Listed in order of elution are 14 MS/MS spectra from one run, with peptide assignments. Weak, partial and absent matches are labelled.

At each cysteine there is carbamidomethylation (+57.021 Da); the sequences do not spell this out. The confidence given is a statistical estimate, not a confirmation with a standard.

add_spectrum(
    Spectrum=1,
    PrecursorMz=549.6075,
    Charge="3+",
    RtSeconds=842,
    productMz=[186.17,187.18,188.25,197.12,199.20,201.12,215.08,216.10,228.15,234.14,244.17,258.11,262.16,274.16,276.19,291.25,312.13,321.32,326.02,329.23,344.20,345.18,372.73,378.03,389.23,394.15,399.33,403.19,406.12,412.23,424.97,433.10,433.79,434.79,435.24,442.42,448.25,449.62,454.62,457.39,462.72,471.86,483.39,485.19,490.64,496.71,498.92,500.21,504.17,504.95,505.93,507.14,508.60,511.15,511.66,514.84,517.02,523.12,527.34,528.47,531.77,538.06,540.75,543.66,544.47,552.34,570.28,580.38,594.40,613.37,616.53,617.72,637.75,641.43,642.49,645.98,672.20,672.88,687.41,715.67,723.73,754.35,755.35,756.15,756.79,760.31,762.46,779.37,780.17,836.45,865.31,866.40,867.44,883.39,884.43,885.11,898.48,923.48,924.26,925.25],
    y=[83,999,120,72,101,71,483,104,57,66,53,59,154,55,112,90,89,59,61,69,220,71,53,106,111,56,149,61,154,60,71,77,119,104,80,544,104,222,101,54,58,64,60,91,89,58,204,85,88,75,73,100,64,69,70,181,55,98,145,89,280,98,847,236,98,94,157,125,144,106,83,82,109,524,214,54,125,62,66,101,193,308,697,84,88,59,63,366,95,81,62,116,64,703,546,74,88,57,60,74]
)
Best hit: RTAPGSANLGQSTN(deam)GSK (confident)
Calculated mass: 1645.8020 Da; Share of listed intensity explained: 23%; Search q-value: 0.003
Fragment annotation:
234.14 y2 +SK
291.25 y3 +G
406.12 y4 +N(deam)
507.14 y5 +T
594.40 y6 +S
779.37 y8 +GQ
258.11 b2 +RT
329.23 b3 +A
483.39 b5 +PG
570.28 b6 +S
641.43 b7 +A
755.35 b8 +N
527.34 b11^2 +LGQ
274.16 y3-17
552.34 b6-18
543.66 precursor-18^3
642.49 b7 iso1
756.15 b8 iso1
780.17 y8 iso1

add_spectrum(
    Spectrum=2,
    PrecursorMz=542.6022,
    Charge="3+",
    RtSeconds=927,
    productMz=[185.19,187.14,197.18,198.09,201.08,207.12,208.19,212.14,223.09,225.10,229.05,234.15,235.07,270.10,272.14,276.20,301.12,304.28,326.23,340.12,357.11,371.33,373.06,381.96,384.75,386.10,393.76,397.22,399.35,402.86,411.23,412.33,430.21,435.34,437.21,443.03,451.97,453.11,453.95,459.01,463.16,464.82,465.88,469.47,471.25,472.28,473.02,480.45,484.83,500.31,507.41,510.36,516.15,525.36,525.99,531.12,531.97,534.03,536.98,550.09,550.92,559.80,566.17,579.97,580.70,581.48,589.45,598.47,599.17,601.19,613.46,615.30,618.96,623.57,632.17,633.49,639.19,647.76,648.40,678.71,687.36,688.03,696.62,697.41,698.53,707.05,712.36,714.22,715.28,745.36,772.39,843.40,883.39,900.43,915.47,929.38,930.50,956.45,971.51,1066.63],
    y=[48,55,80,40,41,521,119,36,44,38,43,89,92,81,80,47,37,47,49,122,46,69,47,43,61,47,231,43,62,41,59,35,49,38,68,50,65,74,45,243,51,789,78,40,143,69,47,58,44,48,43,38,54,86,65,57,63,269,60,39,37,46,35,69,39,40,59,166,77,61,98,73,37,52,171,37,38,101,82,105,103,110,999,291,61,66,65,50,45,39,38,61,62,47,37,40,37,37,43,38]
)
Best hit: AYPVEHSQLETHSK (confident)
Calculated mass: 1624.7845 Da; Share of listed intensity explained: 29%; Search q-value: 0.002
Fragment annotation:
234.15 y2 +SK
371.33 y3 +H
929.38 y8
1066.63 y9 +H
534.03 y9^2
598.47 y10^2 +E
647.76 y11^2 +V
696.62 y12^2 +P
235.07 b2 +AY
687.36 y12-18^2
207.12 a2
688.03 b12-18^2 or y12-17^2

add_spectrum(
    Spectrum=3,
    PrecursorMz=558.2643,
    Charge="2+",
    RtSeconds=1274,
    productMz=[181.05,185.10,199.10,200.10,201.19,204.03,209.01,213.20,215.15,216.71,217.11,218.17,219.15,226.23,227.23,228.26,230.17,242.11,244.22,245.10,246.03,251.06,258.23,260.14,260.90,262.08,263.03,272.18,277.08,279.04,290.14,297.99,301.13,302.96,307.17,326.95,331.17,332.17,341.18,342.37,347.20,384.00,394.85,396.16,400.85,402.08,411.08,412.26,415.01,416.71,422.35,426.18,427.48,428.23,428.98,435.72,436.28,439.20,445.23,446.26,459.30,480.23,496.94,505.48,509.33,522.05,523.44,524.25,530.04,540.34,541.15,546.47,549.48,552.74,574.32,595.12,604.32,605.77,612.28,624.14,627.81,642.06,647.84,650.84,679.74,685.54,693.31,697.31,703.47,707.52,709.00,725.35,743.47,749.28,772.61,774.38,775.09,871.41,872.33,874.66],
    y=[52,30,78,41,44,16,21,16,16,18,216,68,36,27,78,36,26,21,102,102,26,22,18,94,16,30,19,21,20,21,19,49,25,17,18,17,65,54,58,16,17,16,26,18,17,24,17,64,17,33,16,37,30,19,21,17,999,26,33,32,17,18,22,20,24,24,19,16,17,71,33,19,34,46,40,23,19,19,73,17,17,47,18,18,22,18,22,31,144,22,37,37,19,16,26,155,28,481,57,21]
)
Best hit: DEPAEQGELK (fairly confident)
Calculated mass: 1114.5142 Da; Share of listed intensity explained: 47%
Fragment annotation:
260.14 y2 +LK
446.26 y4 +GE
574.32 y5 +Q
703.47 y6 +E
774.38 y7 +A
871.41 y8 +P
436.28 y8^2
245.10 b2 +DE
217.11 a2
872.33 y8 iso1

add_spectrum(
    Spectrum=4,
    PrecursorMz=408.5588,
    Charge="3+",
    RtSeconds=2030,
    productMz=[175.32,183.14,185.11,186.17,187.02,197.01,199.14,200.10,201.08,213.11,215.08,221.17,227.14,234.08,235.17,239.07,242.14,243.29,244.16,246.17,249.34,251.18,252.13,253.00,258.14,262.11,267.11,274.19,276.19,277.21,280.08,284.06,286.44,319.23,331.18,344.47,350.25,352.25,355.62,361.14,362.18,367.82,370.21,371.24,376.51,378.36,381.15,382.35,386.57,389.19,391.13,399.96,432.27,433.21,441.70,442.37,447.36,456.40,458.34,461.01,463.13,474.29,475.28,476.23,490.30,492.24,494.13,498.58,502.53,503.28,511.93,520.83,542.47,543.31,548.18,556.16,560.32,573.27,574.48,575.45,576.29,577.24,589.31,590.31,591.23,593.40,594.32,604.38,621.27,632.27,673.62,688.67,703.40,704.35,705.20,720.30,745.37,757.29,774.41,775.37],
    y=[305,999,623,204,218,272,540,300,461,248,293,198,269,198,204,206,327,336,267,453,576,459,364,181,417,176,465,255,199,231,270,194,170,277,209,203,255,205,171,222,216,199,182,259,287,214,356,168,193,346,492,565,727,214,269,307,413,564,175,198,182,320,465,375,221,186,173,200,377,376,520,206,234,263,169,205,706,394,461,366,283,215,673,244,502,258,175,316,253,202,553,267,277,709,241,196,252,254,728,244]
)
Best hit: TPLHTAVAADAR selected as M+1 (fairly confident)
Calculated mass: 1221.6466 Da; Share of listed intensity explained: 14%; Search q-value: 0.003
Fragment annotation:
246.17 y2 +AR
361.14 y3 +D
432.27 y4 +A
503.28 y5 +A
774.41 y8 +TAV
456.40 y9^2 +H
199.14 b2 +TP
621.27 b6
433.21 y4 iso1
775.37 y8 iso1

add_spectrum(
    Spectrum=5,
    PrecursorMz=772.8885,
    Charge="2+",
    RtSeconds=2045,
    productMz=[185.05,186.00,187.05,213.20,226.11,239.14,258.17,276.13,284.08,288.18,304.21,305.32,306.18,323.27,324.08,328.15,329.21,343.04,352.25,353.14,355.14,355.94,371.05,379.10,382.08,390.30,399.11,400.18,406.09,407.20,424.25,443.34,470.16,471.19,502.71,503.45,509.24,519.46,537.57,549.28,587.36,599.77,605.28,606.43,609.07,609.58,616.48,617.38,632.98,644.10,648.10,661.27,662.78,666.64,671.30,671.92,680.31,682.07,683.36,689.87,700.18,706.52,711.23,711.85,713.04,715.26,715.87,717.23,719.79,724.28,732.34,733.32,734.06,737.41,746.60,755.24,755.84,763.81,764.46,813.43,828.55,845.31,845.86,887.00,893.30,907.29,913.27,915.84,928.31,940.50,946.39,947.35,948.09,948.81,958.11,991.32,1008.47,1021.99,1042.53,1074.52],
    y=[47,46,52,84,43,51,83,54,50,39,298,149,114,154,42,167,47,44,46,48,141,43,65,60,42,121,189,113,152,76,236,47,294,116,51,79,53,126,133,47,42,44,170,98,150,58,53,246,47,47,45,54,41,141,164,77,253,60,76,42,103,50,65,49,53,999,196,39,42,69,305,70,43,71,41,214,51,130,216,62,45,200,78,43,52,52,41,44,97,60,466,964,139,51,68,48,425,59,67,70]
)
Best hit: ANHTIYIN(deam)NLNEK (fairly confident); or ANHTIYINN(deam)LNEK (doubtful)
Too few site-determining ions to place the modification firmly.
Calculated mass: 1543.7631 Da; Share of listed intensity explained: 22%; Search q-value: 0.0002
Fragment annotation for the leading candidate:
276.13 y2 +EK
390.30 y3 +N
617.38 y5 +NL
732.34 y6 +N(deam)
845.31 y7 +I
1008.47 y8 +Y
680.31 y11^2 +HTI
323.27 b3 +ANH
424.25 b4 +T
813.43 b7 +IYI
1042.53 b9 +N(deam)N
258.17 y2-18
683.36 b6-17
509.24 a5
763.81 precursor-18^2
733.32 y6 iso1

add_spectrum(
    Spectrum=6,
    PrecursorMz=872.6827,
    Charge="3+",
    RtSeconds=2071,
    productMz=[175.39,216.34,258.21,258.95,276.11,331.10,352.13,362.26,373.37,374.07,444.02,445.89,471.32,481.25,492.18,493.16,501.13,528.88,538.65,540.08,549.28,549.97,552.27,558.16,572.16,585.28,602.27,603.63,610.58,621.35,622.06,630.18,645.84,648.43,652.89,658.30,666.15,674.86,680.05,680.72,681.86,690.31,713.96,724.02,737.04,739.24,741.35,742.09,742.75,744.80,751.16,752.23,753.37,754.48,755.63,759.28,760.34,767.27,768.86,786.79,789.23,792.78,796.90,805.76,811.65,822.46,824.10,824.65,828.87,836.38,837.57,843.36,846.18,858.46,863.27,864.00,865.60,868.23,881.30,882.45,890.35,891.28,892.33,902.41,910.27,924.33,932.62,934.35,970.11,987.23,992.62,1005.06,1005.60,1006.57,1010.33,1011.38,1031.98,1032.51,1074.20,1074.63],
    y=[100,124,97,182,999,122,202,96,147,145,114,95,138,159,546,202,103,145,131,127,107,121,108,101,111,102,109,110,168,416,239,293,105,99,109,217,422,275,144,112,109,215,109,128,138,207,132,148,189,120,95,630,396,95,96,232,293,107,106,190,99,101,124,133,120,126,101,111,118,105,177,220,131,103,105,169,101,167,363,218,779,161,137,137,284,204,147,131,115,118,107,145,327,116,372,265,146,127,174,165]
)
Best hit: ESRQEEMN(deam)SQQEEEEMETDTR (fairly confident)
Calculated mass: 2615.0235 Da; Share of listed intensity explained: 38%; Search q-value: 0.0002
Fragment annotation:
276.11 y2 +TR
492.18 y4 +TD
621.35 y5 +E
752.23 y6 +M
881.30 y7 +E
1010.33 y8 +E
864.00 y14^2
501.13 b4
630.18 b5 +E
759.28 b6 +E
890.35 b7 +M
674.86 b11^2
739.24 b12^2 +E
374.07 y3-17
863.27 y7-18
493.16 y4 iso1
753.37 y6 iso1
882.45 y7 iso1
891.28 b7 iso1
1011.38 y8 iso1

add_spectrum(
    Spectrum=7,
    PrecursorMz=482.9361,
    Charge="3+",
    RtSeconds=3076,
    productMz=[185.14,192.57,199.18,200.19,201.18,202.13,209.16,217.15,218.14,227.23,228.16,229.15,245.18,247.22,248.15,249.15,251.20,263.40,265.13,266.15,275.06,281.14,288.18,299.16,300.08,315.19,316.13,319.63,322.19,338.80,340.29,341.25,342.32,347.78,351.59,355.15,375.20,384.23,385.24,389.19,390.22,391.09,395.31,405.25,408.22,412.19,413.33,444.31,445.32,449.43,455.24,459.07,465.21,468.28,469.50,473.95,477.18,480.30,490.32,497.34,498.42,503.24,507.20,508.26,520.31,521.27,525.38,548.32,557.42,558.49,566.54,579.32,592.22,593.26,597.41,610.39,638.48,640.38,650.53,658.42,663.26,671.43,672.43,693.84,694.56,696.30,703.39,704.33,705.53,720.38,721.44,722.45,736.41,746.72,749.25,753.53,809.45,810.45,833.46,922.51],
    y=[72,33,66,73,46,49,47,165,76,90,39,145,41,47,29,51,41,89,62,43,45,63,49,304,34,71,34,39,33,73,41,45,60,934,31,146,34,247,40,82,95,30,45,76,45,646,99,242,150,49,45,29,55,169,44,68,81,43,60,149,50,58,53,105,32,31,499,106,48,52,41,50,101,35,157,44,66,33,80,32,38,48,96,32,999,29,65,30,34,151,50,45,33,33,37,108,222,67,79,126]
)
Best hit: PSNILLDPELHAK (confident)
Calculated mass: 1445.7878 Da; Share of listed intensity explained: 54%; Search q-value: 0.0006
Fragment annotation:
355.15 y3 +HAK
468.28 y4 +L
597.41 y5 +E
694.56 y6 +P
347.78 y6^2
809.45 y7 +D
922.51 y8 +L
185.14 b2 +PS
299.16 b3 +N
412.19 b4 +I
525.38 b5 +L
263.40 b5^2
638.48 b6 +L
753.53 b7 +D
579.32 y5-18
281.14 b3-18
508.26 b5-17
384.23 a4
497.34 a5
477.18 precursor-18^3
413.33 b4 iso1
810.45 y7 iso1

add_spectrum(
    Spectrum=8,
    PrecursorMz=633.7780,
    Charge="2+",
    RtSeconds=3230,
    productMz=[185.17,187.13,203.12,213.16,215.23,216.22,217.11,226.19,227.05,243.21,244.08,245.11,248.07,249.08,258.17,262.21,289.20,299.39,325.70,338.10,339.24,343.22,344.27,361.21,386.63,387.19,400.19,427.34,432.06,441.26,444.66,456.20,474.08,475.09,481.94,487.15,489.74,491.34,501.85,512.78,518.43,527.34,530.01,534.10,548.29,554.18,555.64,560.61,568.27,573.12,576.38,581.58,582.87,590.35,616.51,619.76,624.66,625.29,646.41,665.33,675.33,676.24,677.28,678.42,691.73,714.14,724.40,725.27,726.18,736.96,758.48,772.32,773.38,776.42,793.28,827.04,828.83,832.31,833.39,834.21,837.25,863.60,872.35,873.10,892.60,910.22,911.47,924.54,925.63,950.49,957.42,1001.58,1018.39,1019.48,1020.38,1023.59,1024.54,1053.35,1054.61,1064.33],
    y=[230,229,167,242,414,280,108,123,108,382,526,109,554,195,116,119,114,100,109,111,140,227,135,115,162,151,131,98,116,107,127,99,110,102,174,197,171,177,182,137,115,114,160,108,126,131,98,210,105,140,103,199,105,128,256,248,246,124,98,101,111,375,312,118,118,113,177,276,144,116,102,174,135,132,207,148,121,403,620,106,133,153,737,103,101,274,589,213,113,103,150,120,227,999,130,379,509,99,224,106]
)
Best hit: SCWGVGELDDK selected as M+1 (leaning)
Fragment annotation:
262.21 y2 +DK
676.24 y6
832.31 y8 +GV
1018.39 y9 +W
248.07 b2 +SC
244.08 y2-18

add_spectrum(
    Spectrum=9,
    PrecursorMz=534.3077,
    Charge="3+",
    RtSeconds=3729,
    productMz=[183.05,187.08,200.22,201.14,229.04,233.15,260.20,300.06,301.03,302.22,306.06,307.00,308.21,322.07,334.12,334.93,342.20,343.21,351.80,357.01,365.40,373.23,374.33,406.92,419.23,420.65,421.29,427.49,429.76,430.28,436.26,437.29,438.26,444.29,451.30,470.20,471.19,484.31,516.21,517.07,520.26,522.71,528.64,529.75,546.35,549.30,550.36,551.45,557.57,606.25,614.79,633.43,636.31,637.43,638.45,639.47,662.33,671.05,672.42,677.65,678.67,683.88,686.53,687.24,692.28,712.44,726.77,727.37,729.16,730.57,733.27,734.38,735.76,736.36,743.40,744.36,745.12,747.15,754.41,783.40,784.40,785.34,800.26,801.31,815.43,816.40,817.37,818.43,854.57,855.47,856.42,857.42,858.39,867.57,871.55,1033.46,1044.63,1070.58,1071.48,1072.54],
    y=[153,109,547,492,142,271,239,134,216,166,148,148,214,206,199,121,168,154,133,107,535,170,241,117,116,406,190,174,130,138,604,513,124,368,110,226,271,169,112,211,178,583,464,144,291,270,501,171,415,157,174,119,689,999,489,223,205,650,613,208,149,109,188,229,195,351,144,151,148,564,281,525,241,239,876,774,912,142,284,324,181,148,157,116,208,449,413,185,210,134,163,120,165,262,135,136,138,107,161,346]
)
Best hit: MVQKKN(deam)AAGALDLLK (fairly confident)
Calculated mass: 1599.9018 Da; Share of listed intensity explained: 17%
Fragment annotation:
260.20 y2 +LK
373.23 y3 +L
672.42 y6 +ALD
365.40 y7^2 +G
871.55 y9 +AA
436.26 y9^2
735.76 y14^2
308.21 b5^2
730.57 b6 +N(deam)
557.57 b11^2
614.79 b12^2 +D
342.20 b3-17
470.20 b4-17 or y4-18
528.64 precursor-18^3

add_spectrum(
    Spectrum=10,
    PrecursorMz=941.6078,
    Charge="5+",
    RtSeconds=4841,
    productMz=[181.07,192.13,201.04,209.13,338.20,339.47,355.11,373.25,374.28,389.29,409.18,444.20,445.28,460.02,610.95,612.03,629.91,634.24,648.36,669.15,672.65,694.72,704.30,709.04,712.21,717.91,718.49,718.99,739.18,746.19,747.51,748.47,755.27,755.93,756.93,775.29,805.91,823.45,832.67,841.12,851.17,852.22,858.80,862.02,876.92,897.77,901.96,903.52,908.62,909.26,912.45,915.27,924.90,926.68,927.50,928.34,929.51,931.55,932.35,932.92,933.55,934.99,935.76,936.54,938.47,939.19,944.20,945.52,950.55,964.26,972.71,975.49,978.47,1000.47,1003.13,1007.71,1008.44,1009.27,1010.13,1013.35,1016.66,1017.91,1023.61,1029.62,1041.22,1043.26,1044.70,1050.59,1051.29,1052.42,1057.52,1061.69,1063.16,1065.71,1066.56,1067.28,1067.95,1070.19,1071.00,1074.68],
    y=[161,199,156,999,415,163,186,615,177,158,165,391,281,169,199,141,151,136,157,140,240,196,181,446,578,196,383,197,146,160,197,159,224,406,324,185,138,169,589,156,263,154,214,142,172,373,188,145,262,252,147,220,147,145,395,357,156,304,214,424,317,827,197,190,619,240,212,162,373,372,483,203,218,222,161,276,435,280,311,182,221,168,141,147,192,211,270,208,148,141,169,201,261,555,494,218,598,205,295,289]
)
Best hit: AHEAEMWEVHFHPSNPDHLFTCSEDGSLWHWDASTDAPEK selected as M+1 (fairly confident)
Calculated mass: 4701.9979 Da; Share of listed intensity explained: 15%; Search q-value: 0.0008
Fragment annotation:
373.25 y3 +PEK
444.20 y4 +A
747.51 y7 +STD
933.55 y9 +DA
209.13 b2 +AH
338.20 b3 +E
409.18 b4 +A
610.95 b10^2
901.96 b15^2
950.55 b16^2 +P
374.28 y3 iso1

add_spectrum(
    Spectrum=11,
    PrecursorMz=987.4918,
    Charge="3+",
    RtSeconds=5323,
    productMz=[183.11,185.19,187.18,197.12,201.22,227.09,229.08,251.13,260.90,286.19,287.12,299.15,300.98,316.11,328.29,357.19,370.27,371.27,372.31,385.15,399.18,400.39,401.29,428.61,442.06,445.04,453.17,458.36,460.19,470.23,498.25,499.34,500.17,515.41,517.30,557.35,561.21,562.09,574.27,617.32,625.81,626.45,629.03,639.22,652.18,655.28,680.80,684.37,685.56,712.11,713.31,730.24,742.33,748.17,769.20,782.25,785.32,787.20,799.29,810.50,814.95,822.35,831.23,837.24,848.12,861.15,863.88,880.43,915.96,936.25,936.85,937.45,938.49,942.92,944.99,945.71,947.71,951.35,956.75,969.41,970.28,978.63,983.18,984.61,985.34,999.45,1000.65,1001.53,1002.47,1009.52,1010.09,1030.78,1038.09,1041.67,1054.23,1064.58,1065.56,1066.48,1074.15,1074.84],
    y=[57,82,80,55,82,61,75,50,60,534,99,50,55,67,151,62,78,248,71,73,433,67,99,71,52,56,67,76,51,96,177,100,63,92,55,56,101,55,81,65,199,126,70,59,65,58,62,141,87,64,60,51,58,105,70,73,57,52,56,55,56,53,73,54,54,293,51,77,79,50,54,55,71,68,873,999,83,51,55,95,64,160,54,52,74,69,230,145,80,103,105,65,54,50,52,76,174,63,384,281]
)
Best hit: AVDLVWEEEPAPEEDEPLLLQRPER selected as M+1 (fairly confident)
Calculated mass: 2958.4611 Da; Share of listed intensity explained: 36%
Fragment annotation:
401.29 y3 +PER
201.22 y3^2
557.35 y4 +R
625.81 y10^2
748.17 y12^2 +ED
861.15 y14^2 +PE
574.27 y14^3
944.99 y16^2 +PA
1009.52 y17^2 +E
1074.15 y18^2 +E
286.19 b3 +AVD
399.18 b4 +L
498.25 b5 +V
684.37 b6 +W
1000.65 y17-18^2
371.27 a4

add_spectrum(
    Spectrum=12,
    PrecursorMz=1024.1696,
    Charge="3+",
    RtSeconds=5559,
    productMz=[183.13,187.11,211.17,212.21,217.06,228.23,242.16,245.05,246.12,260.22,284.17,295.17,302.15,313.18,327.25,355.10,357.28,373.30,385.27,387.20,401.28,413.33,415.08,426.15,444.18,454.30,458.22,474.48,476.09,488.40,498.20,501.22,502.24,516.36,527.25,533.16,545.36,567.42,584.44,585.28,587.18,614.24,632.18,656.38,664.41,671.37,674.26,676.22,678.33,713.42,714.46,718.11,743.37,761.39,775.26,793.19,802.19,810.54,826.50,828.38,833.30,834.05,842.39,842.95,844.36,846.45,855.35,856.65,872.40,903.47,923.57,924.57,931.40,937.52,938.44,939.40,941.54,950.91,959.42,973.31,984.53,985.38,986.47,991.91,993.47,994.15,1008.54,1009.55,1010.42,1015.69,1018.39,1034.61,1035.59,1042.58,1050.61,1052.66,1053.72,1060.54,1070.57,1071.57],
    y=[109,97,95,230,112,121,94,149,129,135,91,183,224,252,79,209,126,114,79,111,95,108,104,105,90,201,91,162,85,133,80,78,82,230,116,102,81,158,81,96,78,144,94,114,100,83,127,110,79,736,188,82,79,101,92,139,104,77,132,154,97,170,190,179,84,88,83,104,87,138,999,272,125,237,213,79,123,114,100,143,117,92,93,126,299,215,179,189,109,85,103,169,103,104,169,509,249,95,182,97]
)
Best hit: DEGLTN(deam)GGTLEPAMPNTYGVEPLPQEVLK (fairly confident)
Calculated mass: 3069.4852 Da; Share of listed intensity explained: 32%
Fragment annotation:
260.22 y2 +LK
488.40 y4 +EV
713.42 y6 +PQ
826.50 y7 +L
923.57 y8 +P
1052.66 y9 +E
245.05 b2 +DE
302.15 b3 +G
516.36 b5 +LT
846.45 b9
959.42 b10 +L
1034.61 y9-18
284.17 b3-18
498.20 b5-18
614.24 b6-17
828.38 b9-18
714.46 y6 iso1
924.57 y8 iso1
1053.72 y9 iso1

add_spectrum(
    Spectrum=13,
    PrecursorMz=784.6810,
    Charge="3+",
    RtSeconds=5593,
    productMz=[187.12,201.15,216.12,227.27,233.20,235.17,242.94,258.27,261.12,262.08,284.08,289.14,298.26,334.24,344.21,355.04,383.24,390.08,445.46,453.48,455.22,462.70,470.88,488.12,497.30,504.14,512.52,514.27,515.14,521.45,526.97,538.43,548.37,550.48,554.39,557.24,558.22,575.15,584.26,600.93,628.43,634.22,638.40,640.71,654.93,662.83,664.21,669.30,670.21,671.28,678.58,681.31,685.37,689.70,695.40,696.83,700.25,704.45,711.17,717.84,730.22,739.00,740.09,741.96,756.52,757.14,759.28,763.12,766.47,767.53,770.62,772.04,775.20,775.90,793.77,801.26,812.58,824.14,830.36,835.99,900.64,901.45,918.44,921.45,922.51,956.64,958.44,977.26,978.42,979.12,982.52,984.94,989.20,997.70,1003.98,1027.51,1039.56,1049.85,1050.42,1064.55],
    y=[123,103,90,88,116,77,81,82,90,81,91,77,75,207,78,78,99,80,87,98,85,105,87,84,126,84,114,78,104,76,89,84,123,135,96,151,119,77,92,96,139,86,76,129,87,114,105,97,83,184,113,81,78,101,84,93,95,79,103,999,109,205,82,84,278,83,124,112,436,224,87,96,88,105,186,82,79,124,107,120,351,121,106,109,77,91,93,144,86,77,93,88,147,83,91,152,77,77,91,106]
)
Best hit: no confident match

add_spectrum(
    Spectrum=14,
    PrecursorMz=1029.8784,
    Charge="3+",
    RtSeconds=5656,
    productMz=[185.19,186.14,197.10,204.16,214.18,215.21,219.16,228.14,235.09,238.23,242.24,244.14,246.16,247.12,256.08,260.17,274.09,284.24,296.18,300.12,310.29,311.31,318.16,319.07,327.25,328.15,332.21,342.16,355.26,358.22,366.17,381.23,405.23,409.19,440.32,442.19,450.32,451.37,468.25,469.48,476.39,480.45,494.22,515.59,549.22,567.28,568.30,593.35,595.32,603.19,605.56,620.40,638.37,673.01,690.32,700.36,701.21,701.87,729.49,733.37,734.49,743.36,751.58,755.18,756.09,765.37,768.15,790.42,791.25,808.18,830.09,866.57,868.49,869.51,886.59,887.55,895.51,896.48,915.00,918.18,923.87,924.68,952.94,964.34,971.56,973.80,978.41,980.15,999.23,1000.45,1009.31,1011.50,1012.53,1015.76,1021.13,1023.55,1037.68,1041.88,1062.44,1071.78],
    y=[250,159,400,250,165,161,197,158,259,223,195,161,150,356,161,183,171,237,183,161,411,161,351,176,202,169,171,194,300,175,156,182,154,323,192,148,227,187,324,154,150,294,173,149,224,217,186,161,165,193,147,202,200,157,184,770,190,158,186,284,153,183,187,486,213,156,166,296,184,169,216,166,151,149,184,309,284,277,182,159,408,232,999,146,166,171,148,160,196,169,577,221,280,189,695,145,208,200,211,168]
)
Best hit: GTPVLVALGDFLGGPLAPHPYQGEPPSMLR selected as M+1 (confident)
Calculated mass: 3085.6059 Da; Share of listed intensity explained: 24%; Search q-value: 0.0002
Fragment annotation:
603.19 y5
700.36 y6 +P
923.87 y17^2
952.94 y18^2 +G
1009.31 y19^2 +L
256.08 b3 +GTP
355.26 b4 +V
468.25 b5 +L
567.28 b6 +V
638.37 b7 +A
751.58 b8 +L
450.32 b5-18
620.40 b7-18
228.14 a3
895.51 y16^2 or a10
701.21 y6 iso1

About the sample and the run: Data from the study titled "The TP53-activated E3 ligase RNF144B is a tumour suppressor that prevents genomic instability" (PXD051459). Organism: Mus musculus. The sample: material: oncogene-expressing (E1A, HRas G12V) mouse embryonic fibroblasts; genotype: Rnf144b knockdown (shRNA); medium: DMEM with 10% FBS. The enzyme used for digestion was trypsin. For these measurements the instrument was Orbitrap Eclipse and fragmentation was done by HCD. Low-resolution MS/MS; allow 0.5 m/z on fragment masses.